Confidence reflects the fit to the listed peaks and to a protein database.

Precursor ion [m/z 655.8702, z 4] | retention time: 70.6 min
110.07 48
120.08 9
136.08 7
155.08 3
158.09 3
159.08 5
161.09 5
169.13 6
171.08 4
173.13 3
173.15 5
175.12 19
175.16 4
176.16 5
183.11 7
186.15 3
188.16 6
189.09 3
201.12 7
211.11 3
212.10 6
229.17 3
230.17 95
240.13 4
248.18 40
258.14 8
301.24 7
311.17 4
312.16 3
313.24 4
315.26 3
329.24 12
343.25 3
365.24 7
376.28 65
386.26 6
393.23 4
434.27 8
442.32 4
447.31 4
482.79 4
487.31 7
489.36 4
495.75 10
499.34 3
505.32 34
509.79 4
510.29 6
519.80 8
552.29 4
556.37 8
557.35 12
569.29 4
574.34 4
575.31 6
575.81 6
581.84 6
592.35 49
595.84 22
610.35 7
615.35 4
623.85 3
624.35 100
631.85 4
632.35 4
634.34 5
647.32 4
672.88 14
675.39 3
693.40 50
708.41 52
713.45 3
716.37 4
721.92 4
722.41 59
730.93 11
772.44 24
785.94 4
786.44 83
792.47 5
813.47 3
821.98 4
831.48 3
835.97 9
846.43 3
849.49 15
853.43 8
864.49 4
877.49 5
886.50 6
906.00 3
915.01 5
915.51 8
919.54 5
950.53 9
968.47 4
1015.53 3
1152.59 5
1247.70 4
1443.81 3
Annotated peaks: internal PG = 155.08, internal TG = 159.08, internal TS-CO = 161.09, internal TS-H2O = 171.08, internal VT-CO = 173.13, internal VT-H2O = 183.11, internal TS = 189.09, internal VT = 201.12, whole tag = 230.17, internal VTG-H2O = 240.13, internal VTG = 258.14, a1 = 301.24, b1 = 329.24, y1 = 376.28, b6(2+) = 434.27, b2 = 442.32, b7(2+) = 482.79, y2-H2O = 487.31, y2 = 505.32, b3 = 557.35, y3-H2O = 574.34, y3 = 592.35, b9(2+) = 595.84, b10-H2O(2+) = 615.35, b10(2+) = 624.35, b11(2+) = 672.88, y4-H2O = 675.39, y4 = 693.40, b4 = 713.45, b12(2+) = 722.41, b13(2+) = 786.44, y5 = 792.47, y6-H2O = 831.48, b14(2+) = 835.97, y6 = 849.49, b15(2+) = 886.50, b16(2+) = 915.01, b16(2+) isotope = 915.51, y7 = 950.53, b10 = 1247.70, b12 = 1443.81
Candidate: (tmt)-VLDRPGPPEGPVQVTGVTSEK(tmt) (confidence 0.99)
Molecular formula: C110[13C]8H196N28[15N]2O36; Precursor error: -4.6 ppm; Intensity explained: 63%; Protein: Titin (TTN, A0A5F5PKC5); Position in protein: 24605-24625; Protein's organism: Equus caballus; Neutral mass: 2619.452 Da; Order not fixed by the main ion series: P5-G6, P8-E9

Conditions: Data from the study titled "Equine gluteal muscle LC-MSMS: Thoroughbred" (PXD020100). Source species: Equus caballus. The study asks which muscle proteins and pathways underlie susceptibility to recurrent exertional rhabdomyolysis in Thoroughbred racehorses. Gluteus medius biopsies from race-trained mares taken after exercise were compared between healthy controls and RER-susceptible horses (between episodes) by TMT-labelled quantitative proteomics; dantrolene-treated susceptible horses were studied by RNA-seq. The single deposited run is a merged TMT11 multiplex containing all samples. Sample conditions: strain: Thoroughbred; material: gluteus medius muscle; mixed groups: 5 RER-susceptible and 5 control horses in one TMT11 multiplex. The proteins had been digested by trypsin. The peptides were measured on Q Exactive HF.